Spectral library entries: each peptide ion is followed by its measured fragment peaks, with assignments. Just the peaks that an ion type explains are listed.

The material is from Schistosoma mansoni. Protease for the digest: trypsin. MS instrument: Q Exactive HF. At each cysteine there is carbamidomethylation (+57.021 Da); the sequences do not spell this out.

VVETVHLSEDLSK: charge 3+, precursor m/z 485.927
110.071	70	immonium H
129.102	77	y1-H2O
130.086	28	y1-NH3
147.113	52	y1
171.149	100	a2
173.128	38	internal-TV-CO
199.144	21	b2
201.123	14	internal-TV
229.117	19	internal-VE
234.144	37	y2
347.228	30	y3
467.226	20	internal-ETVH
678.329	69	y6
791.413	82	y7
928.471	78	y8
Probability: 0.99

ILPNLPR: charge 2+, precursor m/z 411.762
70.066	37	immonium P
86.097	98	immonium L/I
175.118	15	y1
199.180	31	a2
212.102	7	internal-PN
227.174	4	b2
255.145	6	y2-NH3
272.171	8	y2
290.166	3	y5-NH3++
325.186	5	internal-LPN
385.254	14	y3
482.271	5	y4-NH3
499.298	29	y4
596.350	100	y5
Probability: 0.99